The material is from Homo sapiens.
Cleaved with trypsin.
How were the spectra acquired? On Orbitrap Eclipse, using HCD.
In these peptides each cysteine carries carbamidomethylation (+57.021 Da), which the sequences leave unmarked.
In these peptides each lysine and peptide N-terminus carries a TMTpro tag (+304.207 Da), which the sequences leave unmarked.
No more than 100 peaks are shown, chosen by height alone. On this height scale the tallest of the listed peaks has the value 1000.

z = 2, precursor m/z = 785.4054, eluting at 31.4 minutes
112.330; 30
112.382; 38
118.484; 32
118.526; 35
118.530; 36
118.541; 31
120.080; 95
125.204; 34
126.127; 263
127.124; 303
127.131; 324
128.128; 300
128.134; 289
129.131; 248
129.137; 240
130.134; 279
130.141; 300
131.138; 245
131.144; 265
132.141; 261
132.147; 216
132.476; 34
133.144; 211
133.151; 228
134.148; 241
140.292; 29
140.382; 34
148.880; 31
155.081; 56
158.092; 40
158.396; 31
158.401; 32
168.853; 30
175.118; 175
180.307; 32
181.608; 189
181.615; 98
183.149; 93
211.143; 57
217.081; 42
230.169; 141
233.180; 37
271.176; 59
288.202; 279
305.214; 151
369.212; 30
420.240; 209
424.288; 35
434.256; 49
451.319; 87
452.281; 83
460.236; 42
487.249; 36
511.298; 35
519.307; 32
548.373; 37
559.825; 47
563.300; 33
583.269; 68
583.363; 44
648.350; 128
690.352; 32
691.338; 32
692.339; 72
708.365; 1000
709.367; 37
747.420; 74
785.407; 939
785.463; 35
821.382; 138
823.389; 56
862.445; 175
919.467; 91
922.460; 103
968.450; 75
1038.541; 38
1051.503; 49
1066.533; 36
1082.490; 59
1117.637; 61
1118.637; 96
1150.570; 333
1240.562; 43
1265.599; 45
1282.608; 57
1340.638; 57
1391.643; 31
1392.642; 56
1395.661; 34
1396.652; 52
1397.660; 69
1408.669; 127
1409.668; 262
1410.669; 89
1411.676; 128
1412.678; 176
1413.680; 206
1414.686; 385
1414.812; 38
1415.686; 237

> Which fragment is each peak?
175.118 -> y1 +R; 288.202 -> y2 +L; 708.365 -> y6; 823.389 -> y7 +D; 922.460 -> y8 +V; 1051.503 -> y9 +E; 1150.570 -> y10 +V; 420.240 -> b1 +D; 519.307 -> b2 +V; 648.350 -> b3 +E; 747.420 -> b4 +V; 862.445 -> b5 +D; 919.467 -> b6 +G; 1066.533 -> b7 +F; 1282.608 -> b9 +SE; 158.092 -> y1-NH3; 271.176 -> y2-NH3; 487.249 -> y4-NH3; 690.352 -> y6-H2O; 691.338 -> y6-NH3; 1038.541 -> a7; 785.407 -> precursor(2+); 120.080 -> imm F; 305.214 -> intact tag; 126.127 -> tag reporter; 127.124 -> tag reporter; 127.131 -> tag reporter; 128.128 -> tag reporter; 128.134 -> tag reporter; 129.131 -> tag reporter; 129.137 -> tag reporter; 130.134 -> tag reporter; 130.141 -> tag reporter; 131.138 -> tag reporter; 131.144 -> tag reporter; 132.141 -> tag reporter; 132.147 -> tag reporter; 133.144 -> tag reporter; 133.151 -> tag reporter; 134.148 -> tag reporter; 709.367 -> y6 13C

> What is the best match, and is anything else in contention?
DVEVDGFSELR, probability 99%

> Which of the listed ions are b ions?
b1, b2, b3, b4, b5, b6, b7 and b9.